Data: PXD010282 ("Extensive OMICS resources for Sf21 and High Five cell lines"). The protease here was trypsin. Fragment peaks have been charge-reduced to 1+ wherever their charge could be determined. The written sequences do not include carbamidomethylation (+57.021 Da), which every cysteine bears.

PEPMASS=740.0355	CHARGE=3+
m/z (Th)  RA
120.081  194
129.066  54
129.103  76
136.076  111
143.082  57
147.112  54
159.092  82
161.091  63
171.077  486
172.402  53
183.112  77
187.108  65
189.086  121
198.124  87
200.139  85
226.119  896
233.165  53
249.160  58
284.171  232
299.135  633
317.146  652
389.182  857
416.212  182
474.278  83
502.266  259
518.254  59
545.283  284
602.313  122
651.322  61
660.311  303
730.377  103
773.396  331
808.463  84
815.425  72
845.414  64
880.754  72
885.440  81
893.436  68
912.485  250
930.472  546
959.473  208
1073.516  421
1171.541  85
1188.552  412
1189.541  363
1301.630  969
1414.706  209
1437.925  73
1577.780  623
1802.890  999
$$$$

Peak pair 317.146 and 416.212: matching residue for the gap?
A gap of 99.066 fits valine (V), residue mass 99.068.

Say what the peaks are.
y1 = 147.112, y2 = 284.171, y4 = 545.283, y5 = 660.311, y6 = 773.396, y7 = 959.473, y8 = 1073.516, y9 = 1188.552, y10 = 1301.630, y10++ = 651.322, y11 = 1414.706, y12 = 1577.780, y14 = 1802.890, b2 = 189.086, b3 = 317.146, b4 = 416.212, y1-H2O = 129.103, y14-NH3++ = 893.436, b2-H2O = 171.077, b3-H2O = 299.135, a2 = 161.091, PQ-CO internal = 198.124, PQ internal = 226.119, PQY internal = 389.182, PQYI internal = 502.266, PQYILD internal = 730.377, imm. F = 120.081, imm. Y = 136.076, imm. W = 159.092

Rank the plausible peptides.
STQVPQYILDNWLDNFHK, 99%

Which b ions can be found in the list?
b2, b3 and b4.